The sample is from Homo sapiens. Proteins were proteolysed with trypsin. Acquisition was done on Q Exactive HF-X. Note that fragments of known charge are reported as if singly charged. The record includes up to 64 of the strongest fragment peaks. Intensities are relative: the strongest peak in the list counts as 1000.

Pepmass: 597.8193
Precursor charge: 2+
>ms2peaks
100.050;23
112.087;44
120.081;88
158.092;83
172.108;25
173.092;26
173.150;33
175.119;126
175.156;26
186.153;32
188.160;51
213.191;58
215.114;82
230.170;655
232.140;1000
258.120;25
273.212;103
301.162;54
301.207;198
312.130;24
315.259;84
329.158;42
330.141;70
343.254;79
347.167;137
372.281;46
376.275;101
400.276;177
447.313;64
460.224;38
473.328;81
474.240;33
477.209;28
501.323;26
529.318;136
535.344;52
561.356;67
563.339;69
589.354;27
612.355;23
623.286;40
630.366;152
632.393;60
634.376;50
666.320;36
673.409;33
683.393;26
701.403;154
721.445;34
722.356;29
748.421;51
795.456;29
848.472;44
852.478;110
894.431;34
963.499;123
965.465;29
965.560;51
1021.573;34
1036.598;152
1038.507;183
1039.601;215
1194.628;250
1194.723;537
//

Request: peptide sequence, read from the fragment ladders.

The precursor m/z of 597.8193 at charge 2+ translates to a neutral mass of 1193.624 Da.

Stepping through the y ions from the C-terminus, beginning from water plus a proton (19.018):
y1 175.119: +156.101 = R
y2 232.140: +57.021 = G
y3 347.167: +115.027 = perhaps D
y(n) 666.320: +319.153 = a gap that could be R + Y
y(n) 894.431: +228.111 = a gap that could be D + L/I, or E + V, or M + P
MH+ - last y ion: 300.20 = A with the terminal +229.16

Start at 1.007 (a proton) and follow the b series from the N-terminus:
b1 301.207: +300.200 = A with the terminal +229.16
b2 400.276: +99.069 = V
b3 529.318: +129.042 = E
b4 630.366: +101.048 = T
b5 701.403: +71.037 = A
b6 848.472: +147.069 = F
b7 963.499: +115.027 = perhaps D
Last b ion to whole peptide (MH+, less water): 213.12 = a gap that could be G + R, or N + V

These steps get as far as (+229.16)-AVETAF[gap 115.027]GR, leaving the gaps open.

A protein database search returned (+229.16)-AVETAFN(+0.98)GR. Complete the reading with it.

- N(+0.98): calculated 115.027, observed 115.027
The whole peptide comes to 1193.624 Da, against 1193.624 measured.

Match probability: 99%
Fragment ions: 112.087 = immonium R-NH3 | 120.081 = immonium F | 158.092 = y1-NH3 | 173.092 = internal TA | 175.119 = y1 | 215.114 = y2-NH3 | 230.170 = cleaved tag | 232.140 = y2 | 273.212 = a1 | 301.207 = b1 | 329.158 = y3-H2O | 330.141 = y3-NH3 | 347.167 = y3 | 372.281 = a2 | 400.276 = b2 | 477.209 = y4-NH3 | 501.323 = a3 | 529.318 = b3 | 612.355 = b4-H2O | 630.366 = b4 | 666.320 = y6 | 673.409 = a5 | 683.393 = b5-H2O | 701.403 = b5 | 848.472 = b6 | 894.431 = y8 | 963.499 = b7 | 1194.628 = prec